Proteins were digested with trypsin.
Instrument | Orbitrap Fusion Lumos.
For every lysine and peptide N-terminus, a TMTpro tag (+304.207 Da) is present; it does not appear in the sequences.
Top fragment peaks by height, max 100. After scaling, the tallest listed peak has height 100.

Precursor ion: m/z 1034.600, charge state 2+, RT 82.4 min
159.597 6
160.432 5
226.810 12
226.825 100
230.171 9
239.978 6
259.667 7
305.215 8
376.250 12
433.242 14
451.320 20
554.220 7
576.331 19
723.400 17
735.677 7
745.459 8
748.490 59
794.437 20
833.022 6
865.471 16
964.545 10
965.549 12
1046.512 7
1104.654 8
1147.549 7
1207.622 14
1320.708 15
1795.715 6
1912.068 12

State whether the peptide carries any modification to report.
No reportable modification.

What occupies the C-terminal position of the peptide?
K (lysine).

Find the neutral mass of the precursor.
2067.185 Da, the result of (m/z minus 1.00728) times 2.

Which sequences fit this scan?
AEAFAAVENIPSIK
Certainty: 99%

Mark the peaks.
305.22 whole tag, 376.25 b1, 451.32 y1, 576.33 b3, 723.40 b4, 748.49 y4, 794.44 b5, 865.47 b6, 964.55 b7, 965.55 b7 M+1, 1104.65 y7, 1207.62 b9, 1320.71 b10

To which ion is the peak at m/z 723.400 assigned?
The peak at m/z 723.400 is assigned to b4, which represents the first 4 residues (AEAF), charge 1+.

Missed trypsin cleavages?
None.